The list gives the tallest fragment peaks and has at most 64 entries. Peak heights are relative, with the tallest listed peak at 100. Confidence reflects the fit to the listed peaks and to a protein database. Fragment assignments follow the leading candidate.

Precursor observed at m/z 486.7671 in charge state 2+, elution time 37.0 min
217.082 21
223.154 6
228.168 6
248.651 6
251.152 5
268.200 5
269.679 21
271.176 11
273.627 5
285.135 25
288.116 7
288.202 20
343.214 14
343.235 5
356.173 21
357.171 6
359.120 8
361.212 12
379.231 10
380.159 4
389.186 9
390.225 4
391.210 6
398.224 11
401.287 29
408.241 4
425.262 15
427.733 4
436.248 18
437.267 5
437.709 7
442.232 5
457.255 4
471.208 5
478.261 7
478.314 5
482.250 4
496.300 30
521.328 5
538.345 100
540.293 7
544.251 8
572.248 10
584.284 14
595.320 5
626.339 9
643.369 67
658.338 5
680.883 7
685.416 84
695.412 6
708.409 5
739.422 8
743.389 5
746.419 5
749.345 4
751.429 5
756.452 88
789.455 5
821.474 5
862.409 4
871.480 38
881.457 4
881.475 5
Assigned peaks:
288.202	y2
401.287	y3
538.345	y4
269.679	y4^2+
685.416	y5
343.214	y5^2+
756.452	y6
871.480	y7
436.248	y7^2+
217.082	b2
288.116	b3
572.248	b5
271.176	y2-NH3
521.328	y4-NH3
739.422	y6-NH3
427.733	y7-NH3^2+
544.251	a5
478.261	precursor-NH3^2+
223.154	internal-HI-CO
251.152	internal-HI
285.135	internal-FH
356.173	internal-AFH
Likeliest peptide: TDAFHILR (99%)
PTMs: none
Calculated mass: 971.5189 Da
Precursor mass error: +0.8 ppm
Intensity explained: 61%
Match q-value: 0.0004
Neutral mass: 971.520 Da

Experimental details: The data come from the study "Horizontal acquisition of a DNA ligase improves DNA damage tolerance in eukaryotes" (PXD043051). The sample was prepared from Adineta vaga. The sample: material: whole animal soluble protein extract. Proteolytic enzyme: trypsin. Instrument for these spectra: timsTOF Pro.